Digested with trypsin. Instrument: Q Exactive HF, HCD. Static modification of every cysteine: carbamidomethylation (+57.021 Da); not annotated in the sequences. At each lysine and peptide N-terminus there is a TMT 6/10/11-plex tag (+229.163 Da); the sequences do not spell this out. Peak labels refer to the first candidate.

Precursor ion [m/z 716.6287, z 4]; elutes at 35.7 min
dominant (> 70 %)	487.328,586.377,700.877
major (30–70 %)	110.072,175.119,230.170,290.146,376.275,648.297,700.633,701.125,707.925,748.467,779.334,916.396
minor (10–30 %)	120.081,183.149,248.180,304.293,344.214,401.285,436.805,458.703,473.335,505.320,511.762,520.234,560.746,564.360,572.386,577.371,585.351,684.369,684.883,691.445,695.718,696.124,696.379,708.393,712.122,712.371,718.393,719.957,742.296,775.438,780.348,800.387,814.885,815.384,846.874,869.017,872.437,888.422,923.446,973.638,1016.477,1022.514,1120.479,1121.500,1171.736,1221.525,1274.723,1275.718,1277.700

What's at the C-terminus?
R, that is, arginine.

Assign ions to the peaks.
586.377 b7²⁺
487.328 b5²⁺
175.119 y1
779.334 y6
230.170 intact tag
110.072 immonium H
916.396 y7
748.467 b11²⁺
290.146 y2
648.297 y5
458.703 y7²⁺
436.805 b4²⁺
577.371 b7-H2O²⁺
691.445 b9²⁺
1171.736 b7
712.371 parent-NH3⁴⁺
973.638 b5
1221.525 y10
1120.479 y9
846.874 y15²⁺
520.234 y4
120.081 immonium F
401.285 b3²⁺
695.718 b16³⁺
560.746 y9²⁺
712.122 parent-H2O⁴⁺
719.957 b10²⁺

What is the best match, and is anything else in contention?
- KLTATPTPLGGM[Oxidation]TGFHMQTEDR (confidence 99%)

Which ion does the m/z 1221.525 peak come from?
m/z 1221.525 is y10: the last 10 residues (TGFHMQTEDR), charge 1+.

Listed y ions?
y1, y2, y4, y5, y6, y7, y9, y10 and y15.

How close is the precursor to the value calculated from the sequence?
m/z calculated: 716.6266. Resulting error: +2.9 ppm.